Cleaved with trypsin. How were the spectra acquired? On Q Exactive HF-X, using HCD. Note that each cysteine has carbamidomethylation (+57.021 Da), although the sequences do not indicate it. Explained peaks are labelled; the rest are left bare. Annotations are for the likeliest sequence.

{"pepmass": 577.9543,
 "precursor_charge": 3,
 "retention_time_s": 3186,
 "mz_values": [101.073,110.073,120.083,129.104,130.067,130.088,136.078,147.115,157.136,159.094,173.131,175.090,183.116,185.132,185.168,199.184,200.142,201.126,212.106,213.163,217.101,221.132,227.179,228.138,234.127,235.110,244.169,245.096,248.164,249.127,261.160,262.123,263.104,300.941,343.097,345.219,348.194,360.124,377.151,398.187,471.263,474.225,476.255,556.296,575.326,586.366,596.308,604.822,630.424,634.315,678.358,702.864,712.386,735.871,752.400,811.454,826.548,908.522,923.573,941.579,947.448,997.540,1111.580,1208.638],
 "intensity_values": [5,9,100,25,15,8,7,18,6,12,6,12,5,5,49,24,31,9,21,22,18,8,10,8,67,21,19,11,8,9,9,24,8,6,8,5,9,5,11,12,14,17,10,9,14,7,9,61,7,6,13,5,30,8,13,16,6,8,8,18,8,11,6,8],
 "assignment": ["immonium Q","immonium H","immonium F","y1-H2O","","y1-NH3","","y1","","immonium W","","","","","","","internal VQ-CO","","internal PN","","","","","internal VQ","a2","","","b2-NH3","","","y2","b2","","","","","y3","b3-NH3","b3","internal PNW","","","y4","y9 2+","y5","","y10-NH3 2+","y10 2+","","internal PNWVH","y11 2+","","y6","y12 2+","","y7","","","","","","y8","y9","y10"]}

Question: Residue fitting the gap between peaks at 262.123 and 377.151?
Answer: The peaks are 115.028 apart, matching aspartate (D) with residue mass 115.027.

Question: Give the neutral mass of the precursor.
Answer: Applying (m/z − 1.00728) × 3 yields 1730.841 Da.

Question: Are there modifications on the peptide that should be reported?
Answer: Negative.

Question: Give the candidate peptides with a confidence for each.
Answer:
#1 NFDFPNWVHVQSNK [0.99]

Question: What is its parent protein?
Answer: DUF2140 domain-containing protein (CNY62_10925, A0A291KI10, Brochothrix thermosphacta), residues 149 to 162; the same sequence is also encoded elsewhere (other genes: 1).